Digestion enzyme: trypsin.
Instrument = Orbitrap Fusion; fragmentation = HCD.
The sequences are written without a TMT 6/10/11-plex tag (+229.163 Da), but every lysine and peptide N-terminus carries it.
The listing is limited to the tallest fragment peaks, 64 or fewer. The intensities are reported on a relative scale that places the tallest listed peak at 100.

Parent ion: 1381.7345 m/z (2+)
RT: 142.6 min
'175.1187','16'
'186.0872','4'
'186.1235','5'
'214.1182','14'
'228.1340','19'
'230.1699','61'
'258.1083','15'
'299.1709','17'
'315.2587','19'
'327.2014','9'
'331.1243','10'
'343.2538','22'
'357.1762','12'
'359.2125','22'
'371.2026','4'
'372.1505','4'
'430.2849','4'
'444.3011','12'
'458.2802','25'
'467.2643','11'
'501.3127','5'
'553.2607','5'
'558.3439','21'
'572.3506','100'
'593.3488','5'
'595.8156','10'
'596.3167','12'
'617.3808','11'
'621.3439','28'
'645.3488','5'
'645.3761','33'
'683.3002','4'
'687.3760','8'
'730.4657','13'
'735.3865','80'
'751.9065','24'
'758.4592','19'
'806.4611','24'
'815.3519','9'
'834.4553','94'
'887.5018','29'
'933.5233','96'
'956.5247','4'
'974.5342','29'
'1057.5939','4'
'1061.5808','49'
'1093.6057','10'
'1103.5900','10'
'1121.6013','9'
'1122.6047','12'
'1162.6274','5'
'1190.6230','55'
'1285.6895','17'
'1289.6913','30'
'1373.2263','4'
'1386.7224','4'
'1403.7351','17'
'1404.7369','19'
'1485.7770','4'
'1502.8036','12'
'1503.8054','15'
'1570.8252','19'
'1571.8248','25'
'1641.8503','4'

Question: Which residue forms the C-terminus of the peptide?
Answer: Arginine [R].

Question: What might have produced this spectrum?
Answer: LTNSIESFAPSTPMGSLLDALNVR
Conf.: 0.99
Competing matches: n/a

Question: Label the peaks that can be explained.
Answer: 175.1187: y1, 501.3127: y4, 572.3506: y5, 687.3760: y6, 1057.5939: y10, 1285.6895: y12, 1570.8252: y15, 1641.8503: y16, 343.2538: b1, 444.3011: b2, 558.3439: b3, 645.3761: b4, 758.4592: b5, 887.5018: b6, 974.5342: b7, 1121.6013: b8, 1289.6913: b10, 371.2026: y3-NH3, 956.5247: b7-H2O, 1103.5900: b8-H2O, 315.2587: a1, 617.3808: a4, 730.4657: a5, 1093.6057: a8, 1373.2263: precursor-NH3++, 299.1709: internal-ALN, 327.2014: internal-LNV, 357.1762: internal-APST, 230.1699: tag ion, 1122.6047: b8 isotope, 1571.8248: y15 isotope

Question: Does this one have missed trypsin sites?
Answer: Missed cleavages: none.

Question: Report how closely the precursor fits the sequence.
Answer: theoretical_mz=1381.7334; error=+0.8 ppm.

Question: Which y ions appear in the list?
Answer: y1, y4, y5, y6, y10, y12, y15 and y16.

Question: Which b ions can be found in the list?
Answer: b1, b2, b3, b4, b5, b6, b7, b8 and b10.